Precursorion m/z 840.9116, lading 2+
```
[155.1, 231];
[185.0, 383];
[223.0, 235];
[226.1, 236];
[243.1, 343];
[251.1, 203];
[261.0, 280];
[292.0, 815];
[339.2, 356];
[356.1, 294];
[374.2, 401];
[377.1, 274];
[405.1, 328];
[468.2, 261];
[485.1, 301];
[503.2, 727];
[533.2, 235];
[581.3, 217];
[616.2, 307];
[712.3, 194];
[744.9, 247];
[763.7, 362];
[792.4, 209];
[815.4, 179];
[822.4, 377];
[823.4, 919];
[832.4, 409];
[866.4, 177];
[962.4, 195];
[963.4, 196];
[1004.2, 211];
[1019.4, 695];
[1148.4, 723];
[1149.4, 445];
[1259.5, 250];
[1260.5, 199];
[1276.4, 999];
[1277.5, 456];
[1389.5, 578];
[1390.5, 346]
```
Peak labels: {"185.0": "y1 +R[Label:13C(6)15N(4)]", "815.4": "y7", "962.4": "y8 +F", "1019.4": "y9 +G", "1148.4": "y10 +E", "1276.4": "y11 +Q", "1389.5": "y12 +L", "763.7": "y13^2+ +H", "792.4": "y14^2+ +G", "155.1": "b2 +PG", "292.0": "b3 +H", "405.1": "b4 +L", "533.2": "b5 +Q", "866.4": "b8 +EGF", "581.3": "y5-NH3", "1259.5": "y11-NH3", "377.1": "a4", "1149.4": "y10 13C", "1260.5": "y11-NH3 13C", "1277.5": "y11 13C", "1390.5": "y12 13C"}
Best candidate: PGHLQEGFGC[Carbamidomethyl]VVTNR[Label:13C(6)15N(4)], high
Modifications: carbamidomethylation on C10 and a heavy SILAC label on R15
Molecular formula: C65[13C]6H111N19[15N]4O22S
Calculated monoisotopic mass: 1679.8077 Da
Precursor error: +0.5 ppm
Source protein: SERPINE1 mRNA-binding protein 1 (SERBP1, Q8NC51)
Residues: 2-16
Order not fixed by the main ion series: G9-N14

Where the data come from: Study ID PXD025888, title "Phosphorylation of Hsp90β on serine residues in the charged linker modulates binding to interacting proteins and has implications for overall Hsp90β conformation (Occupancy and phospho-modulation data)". Origin (species): Homo sapiens. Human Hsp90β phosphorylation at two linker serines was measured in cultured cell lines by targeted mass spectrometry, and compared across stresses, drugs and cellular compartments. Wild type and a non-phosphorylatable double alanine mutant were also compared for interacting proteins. Measured on Orbitrap Fusion. Fragments were measured at unit resolution, so match them within 0.5 m/z.